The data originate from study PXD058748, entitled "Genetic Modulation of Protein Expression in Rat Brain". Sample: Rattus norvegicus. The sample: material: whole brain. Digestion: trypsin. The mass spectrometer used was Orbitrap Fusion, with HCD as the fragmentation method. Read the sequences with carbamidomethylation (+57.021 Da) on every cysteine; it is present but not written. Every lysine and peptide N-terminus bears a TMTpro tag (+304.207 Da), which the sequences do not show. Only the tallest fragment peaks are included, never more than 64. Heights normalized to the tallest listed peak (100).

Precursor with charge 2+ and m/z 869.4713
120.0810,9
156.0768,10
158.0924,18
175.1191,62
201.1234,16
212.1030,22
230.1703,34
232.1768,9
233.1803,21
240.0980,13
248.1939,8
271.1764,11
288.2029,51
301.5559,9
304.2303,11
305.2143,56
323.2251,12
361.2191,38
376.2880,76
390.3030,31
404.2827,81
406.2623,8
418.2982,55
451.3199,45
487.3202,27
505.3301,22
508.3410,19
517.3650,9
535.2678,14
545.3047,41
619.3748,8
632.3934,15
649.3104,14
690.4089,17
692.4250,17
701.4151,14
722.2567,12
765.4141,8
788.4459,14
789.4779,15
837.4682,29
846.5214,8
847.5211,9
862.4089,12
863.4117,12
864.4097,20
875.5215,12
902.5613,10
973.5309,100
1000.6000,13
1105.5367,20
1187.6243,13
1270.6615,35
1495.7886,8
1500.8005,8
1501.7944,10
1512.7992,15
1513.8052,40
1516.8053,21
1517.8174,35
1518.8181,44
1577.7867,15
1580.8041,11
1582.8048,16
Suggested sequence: VM[+15.9949]VDSLVEQEIR
P(correct): 99%
Mods: oxidation on M2
Molecular formula: C68[13C]7H129N17[15N]2O25S
Calculated monoisotopic mass: 1736.9303 Da
Precursor error: -1.3 ppm
Share of listed intensity explained: 44%
Order not fixed by the main ion series: V3-D4, S5-E8, Q9-E10
Explained peaks: [(158.09, "y1-NH3"), (175.12, "y1"), (271.18, "y2-NH3"), (288.20, "y2"), (305.21, "tag ion"), (376.29, "a1"), (404.28, "b1"), (487.32, "b2-CH4SO"), (545.30, "y4"), (701.42, "b4-CH4SO"), (765.41, "b4"), (788.45, "b5-CH4SO"), (837.47, "precursor-CH4SO(2+)"), (973.53, "y8"), (1000.60, "b7-CH4SO"), (1187.62, "y10"), (1270.66, "y11-CH4SO")]